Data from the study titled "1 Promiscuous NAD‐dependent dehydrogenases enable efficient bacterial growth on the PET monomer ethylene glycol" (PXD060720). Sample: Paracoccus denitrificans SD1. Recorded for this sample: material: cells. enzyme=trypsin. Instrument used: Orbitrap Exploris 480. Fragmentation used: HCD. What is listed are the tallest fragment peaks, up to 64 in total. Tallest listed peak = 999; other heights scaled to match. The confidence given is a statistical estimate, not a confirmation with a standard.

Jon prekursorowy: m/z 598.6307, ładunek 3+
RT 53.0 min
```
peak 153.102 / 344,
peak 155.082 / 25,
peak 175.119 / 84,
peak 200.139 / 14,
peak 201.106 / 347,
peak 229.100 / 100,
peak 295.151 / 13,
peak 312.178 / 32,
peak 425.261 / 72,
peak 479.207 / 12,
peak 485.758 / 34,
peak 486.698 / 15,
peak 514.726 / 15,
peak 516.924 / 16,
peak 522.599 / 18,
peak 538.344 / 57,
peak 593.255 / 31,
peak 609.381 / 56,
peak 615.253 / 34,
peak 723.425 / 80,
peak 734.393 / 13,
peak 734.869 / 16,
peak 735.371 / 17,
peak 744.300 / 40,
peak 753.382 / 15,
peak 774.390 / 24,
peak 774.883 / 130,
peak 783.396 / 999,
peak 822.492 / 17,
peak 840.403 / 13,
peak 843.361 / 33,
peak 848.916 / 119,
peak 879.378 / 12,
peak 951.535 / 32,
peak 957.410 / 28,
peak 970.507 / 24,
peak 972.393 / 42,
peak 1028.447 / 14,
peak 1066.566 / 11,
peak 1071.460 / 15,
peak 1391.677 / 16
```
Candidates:
- PMPMRDDEVNAILHR (confident, 99%)
Precursor mass error: -0.6 ppm
Intensity explained: 80%
Bonds covered: 12 of 14
Source protein: Transcription termination/antitermination protein NusG (nusG, A1B010)
Location: 95-109
Neutral mass: 1792.870 Da
Peak annotations: 783.396: y13++; 201.106: a2; 774.883: y13-NH3++; 848.916: y14++; 229.100: b2; 175.119: y1; 723.425: y6; 425.261: y3; 538.344: y4; 609.381: y5; 972.393: b8; 744.300: internal PMRDDE; 615.253: internal PMRDD; 951.535: y8; 312.178: y2; 593.255: b10++; 774.390: y13-H2O++; 522.599: y13+++; 735.371: y12++ iso1; 822.492: y7; 734.869: y12++; 486.698: b8++; 1071.460: b9; 840.403: y14-NH3++; 295.151: y2-NH3; 1066.566: y9